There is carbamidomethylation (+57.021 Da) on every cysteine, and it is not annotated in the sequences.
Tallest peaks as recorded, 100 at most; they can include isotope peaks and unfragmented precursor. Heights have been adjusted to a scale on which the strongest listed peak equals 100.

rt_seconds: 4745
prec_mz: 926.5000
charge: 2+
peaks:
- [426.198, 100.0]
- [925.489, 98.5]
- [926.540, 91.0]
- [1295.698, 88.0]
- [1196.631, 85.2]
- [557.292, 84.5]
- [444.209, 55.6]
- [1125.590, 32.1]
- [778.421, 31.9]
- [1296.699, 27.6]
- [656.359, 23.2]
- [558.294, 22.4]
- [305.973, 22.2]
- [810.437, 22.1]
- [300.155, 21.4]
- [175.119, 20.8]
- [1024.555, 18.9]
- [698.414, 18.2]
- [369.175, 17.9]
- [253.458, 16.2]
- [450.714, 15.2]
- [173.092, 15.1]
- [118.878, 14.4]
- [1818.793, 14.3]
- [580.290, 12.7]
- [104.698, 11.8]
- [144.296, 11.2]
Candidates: {"(+26)-SSVSGIVATVFGATGFLGR": "40%"}
Precursor neutral mass: 1850.985 Da
Peak assignments: y1+ 175.119 | y8+ 778.421 | y10+ 1024.555 | y11+ 1125.590 | y12+ 1196.631 | y13+ 1295.698 | b3+ 300.155 | b5+ 444.209 | b6+ 557.292 | b7+ 656.359 | b4-H2O+ 369.175 | b5-H2O+ 426.198 | b9-H2O+ 810.437 | a2+ 173.092 | b6+ iso1 558.294 | y13+ iso1 1296.699

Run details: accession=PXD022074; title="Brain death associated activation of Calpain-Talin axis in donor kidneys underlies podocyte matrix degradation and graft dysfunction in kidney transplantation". The sample material stems from Homo sapiens. Recorded for this sample: run type: fraction series; material: kidney cortex biopsy, pooled; fraction: gel slice 16. The digest was prepared with trypsin. Spectrometer: Q Exactive HF.